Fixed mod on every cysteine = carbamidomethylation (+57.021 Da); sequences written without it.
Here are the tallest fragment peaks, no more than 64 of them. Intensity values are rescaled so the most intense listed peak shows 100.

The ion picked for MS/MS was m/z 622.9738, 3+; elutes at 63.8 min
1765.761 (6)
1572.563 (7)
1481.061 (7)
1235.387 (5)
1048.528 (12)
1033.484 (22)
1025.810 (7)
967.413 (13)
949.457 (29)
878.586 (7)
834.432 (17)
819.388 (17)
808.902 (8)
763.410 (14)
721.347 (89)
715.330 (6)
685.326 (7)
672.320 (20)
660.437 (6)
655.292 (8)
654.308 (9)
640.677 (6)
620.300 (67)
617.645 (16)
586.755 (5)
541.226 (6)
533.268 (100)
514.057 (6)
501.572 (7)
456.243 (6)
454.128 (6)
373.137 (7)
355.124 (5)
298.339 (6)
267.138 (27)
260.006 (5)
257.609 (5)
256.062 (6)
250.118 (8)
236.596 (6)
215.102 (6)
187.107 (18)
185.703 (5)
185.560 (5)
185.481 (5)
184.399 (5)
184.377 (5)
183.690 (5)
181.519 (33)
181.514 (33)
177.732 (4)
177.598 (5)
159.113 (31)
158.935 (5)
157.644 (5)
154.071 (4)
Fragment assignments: a2 (159.113); b2 (187.107); internal-VD (215.102); y5++ (267.138); internal-EEN-H2O (355.124); internal-EEN (373.137); y5 (533.268); b5-H2O (541.226); y6 (620.300); b6-H2O (654.308); b6-NH3 (655.292); b6 (672.320); y7 (721.347); b7 (819.388); y8 (834.432); y9 (949.457); b9 (1033.484); y10 (1048.528)
Top hit: SVEENLFVDITSPSSSR (high, 99%)
Mods: none
Formula: C79H127N21O31
Theoretical neutral mass: 1865.9007 Da
Intensity explained: 62%
Backbone bonds with an ion: 8 of 16
From protein: PsbP C-terminal domain-containing protein (CHLRE_08g362900v5, A0A2K3DGM6)
Location: 117-133

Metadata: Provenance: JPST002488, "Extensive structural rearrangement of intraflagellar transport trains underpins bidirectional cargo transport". Derived from Chlamydomonas reinhardtii. Experimental condition: strain: CC-4422 (dhc1b-3, mt+); genotype: dhc1b-3 temperature-sensitive dynein-2 heavy chain mutant; material: cilia; treatment: 34 °C for 10 hours, in situ DSSO cross-linking; medium: Tris-acetate-phosphate (TAP); extract: DSSO cross-linked peptides, size exclusion chromatography fraction; fraction: SEC C4. Digestion: trypsin. Measured on Orbitrap Eclipse.